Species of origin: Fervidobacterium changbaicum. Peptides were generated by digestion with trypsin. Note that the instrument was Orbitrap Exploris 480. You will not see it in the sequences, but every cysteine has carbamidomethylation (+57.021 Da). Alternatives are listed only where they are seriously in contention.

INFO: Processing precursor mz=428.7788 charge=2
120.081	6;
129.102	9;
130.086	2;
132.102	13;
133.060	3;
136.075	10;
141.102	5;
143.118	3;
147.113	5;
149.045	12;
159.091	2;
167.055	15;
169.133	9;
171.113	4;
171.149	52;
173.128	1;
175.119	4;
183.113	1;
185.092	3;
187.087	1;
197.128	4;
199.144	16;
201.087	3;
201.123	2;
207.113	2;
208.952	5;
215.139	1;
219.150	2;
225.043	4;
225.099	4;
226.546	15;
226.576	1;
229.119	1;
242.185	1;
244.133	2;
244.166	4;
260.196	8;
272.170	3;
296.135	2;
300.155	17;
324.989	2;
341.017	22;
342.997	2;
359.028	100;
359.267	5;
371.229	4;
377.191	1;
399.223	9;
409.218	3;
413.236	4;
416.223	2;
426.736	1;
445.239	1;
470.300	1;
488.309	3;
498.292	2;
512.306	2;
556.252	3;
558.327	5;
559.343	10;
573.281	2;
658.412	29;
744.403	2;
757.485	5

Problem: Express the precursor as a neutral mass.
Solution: 855.543 Da, obtained as 2 × (m/z − 1.00728).

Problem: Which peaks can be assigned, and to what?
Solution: 147.113 -> y1 | 260.196 -> y2 | 359.267 -> y3 | 488.309 -> y4 | 559.343 -> y5 | 658.412 -> y6 | 757.485 -> y7 | 199.144 -> b2 | 498.292 -> b5 | 129.102 -> y1-H2O | 130.086 -> y1-NH3 | 242.185 -> y2-H2O | 470.300 -> y4-H2O | 171.149 -> a2 | 300.155 -> VAE internal | 399.223 -> VVAE internal | 413.236 -> AEVL internal

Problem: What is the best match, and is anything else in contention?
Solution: VVVAEVLK, 0.99

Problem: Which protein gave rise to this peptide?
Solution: Transcription termination/antitermination protein NusA (nusA, A0ABX5QPX6), residues 137 to 144.

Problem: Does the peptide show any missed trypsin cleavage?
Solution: Zero missed sites.

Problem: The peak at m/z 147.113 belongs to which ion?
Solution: Assignment for m/z 147.113: y1, i.e. the last residue (K), charge 1+.